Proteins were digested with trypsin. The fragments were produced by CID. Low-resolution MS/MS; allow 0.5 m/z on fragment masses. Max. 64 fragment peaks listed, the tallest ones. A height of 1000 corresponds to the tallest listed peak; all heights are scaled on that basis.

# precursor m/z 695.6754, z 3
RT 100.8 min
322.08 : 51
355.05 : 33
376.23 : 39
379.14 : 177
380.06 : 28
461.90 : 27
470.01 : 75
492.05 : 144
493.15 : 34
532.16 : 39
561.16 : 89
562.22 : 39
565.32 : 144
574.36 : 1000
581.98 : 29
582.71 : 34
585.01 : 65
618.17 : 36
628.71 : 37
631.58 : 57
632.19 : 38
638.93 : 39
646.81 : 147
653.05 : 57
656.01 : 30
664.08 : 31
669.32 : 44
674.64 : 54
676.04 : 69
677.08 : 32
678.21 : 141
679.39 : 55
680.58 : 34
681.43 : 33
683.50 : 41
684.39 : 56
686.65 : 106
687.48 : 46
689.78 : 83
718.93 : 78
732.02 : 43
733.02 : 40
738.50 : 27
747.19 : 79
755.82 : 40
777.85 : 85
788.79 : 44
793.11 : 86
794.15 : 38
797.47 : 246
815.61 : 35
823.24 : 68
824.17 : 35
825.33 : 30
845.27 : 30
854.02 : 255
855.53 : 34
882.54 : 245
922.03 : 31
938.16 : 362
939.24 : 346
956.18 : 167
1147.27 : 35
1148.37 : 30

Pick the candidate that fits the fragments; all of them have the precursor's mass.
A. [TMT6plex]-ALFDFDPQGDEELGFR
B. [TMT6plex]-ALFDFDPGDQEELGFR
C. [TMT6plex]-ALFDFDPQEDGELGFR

Candidate C: [TMT6plex]-ALFDFDPQEDGELGFR.

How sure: 0.99
Peak identities:
322.08,y2
379.14,y3
380.06,y3 isotope
492.05,y4
493.15,y4 isotope
561.16,b3
562.22,b3 isotope
565.32,y10-H2O++
574.36,y10++
631.58,y11++
646.81,b9++
676.04,b4
677.08,b4 isotope
678.21,y6
679.39,y6 isotope
689.78,parent-H2O+++
793.11,y7
794.15,y7 isotope
797.47,b12++
823.24,b5
824.17,b5 isotope
854.02,b13++
882.54,b14++
938.16,b6
956.18,b15++
1147.27,y10
1148.37,y10 isotope